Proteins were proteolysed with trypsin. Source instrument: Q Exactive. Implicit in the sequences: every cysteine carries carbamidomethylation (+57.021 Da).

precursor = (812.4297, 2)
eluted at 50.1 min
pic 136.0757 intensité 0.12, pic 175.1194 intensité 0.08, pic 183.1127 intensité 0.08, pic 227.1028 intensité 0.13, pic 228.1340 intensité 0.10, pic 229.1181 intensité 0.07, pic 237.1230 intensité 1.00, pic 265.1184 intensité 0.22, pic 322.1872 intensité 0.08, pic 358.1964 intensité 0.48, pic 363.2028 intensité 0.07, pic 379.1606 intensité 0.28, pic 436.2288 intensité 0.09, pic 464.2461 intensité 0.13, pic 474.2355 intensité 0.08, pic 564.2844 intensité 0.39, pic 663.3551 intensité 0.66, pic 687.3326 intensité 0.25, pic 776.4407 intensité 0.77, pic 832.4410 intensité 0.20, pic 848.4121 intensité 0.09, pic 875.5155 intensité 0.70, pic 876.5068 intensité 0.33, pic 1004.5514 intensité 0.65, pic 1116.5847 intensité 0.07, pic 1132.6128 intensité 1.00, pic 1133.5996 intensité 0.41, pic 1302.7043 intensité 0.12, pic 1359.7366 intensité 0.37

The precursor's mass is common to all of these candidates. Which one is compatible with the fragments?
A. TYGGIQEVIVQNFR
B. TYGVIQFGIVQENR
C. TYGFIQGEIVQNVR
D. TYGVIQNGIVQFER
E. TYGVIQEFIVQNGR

Answer: A
The counts of b and y ions that match are 14 for A, 4 for B, 4 for C, 4 for D and 5 for E.

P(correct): 0.99
Peaks accounted for: a2 237.1230 | y9 1132.6128 | y6 776.4407 | y7 875.5155 | y5 663.3551 | y8 1004.5514 | y4 564.2844 | y12 1359.7366 | b4 379.1606 | b2 265.1184 | y11 1302.7043 | Y immonium 136.0757 | int VQ 228.1340 | b8 848.4121 | y3 436.2288 | y1 175.1194 | b5-H2O 474.2355 | y2 322.1872 | int EV 229.1181